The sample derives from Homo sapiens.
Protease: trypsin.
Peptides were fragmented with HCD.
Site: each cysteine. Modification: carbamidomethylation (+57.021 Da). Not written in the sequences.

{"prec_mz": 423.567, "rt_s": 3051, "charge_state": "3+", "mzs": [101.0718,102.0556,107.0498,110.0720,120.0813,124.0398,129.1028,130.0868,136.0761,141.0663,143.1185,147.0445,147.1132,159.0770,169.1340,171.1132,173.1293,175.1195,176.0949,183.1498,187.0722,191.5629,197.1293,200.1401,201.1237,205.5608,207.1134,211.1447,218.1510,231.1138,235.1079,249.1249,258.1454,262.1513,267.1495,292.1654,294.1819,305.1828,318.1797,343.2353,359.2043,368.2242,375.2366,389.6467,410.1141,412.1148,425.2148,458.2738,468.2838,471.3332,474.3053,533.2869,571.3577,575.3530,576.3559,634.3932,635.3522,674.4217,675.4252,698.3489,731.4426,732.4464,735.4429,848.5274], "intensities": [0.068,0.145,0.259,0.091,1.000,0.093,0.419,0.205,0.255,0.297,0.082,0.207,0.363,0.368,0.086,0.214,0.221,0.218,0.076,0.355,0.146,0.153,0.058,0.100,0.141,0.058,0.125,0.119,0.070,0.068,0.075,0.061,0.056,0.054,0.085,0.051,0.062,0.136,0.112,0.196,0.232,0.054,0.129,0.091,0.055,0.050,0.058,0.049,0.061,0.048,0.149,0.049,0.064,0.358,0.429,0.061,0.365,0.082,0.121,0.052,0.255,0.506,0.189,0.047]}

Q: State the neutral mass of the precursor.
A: It comes to 1267.679 Da, via (m/z − 1.00728) × 3.

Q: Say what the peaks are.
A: 147.1132 (y1 +K), 343.2353 (y3 +PV), 471.3332 (y4 +K), 634.3932 (y5 +Y), 735.4429 (y6 +T), 368.2242 (y6^2+), 848.5274 (y7 +I), 468.2838 (y8^2+ +S), 187.0722 (b2 +GE), 129.1028 (y1-18), 130.0868 (y1-17), 159.0770 (a2), 102.0556 (imm(E)), 120.0813 (imm(F)), 136.0761 (imm(Y))

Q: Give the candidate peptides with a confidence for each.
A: {"GEFSITYKPVK": 0.99}

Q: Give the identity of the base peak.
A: The identity of the m/z 120.0813 peak is imm(F): the immonium ion of phenylalanine.